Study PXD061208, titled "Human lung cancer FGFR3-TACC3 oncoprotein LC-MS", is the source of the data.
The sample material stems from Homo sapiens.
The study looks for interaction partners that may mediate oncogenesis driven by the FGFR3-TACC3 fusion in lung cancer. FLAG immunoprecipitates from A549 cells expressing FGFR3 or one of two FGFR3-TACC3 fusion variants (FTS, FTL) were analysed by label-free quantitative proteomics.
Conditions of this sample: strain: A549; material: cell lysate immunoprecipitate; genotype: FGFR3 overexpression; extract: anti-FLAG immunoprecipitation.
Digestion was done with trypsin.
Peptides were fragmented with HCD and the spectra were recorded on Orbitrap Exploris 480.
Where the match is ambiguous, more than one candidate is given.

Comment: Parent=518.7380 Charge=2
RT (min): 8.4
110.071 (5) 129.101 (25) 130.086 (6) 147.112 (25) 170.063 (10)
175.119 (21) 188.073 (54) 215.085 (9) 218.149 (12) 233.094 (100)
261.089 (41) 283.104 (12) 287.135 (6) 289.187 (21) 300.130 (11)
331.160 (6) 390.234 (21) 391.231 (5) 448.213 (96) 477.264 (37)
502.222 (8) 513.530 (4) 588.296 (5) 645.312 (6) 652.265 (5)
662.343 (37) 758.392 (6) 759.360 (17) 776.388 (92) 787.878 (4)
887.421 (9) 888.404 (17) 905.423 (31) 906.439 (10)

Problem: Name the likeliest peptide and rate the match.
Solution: MENGQSTAAK, 0.99

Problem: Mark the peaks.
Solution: 147.112 is y1, 218.149 is y2, 289.187 is y3, 390.234 is y4, 477.264 is y5, 662.343 is y7, 776.388 is y8, 905.423 is y9, 261.089 is b2, 129.101 is y1-H2O, 130.086 is y1-NH3, 588.296 is y6-NH3, 645.312 is y7-NH3, 759.360 is y8-NH3, 887.421 is y9-H2O, 888.404 is y9-NH3, 233.094 is a2, 300.130 is internal-NGQ, 331.160 is internal-STAA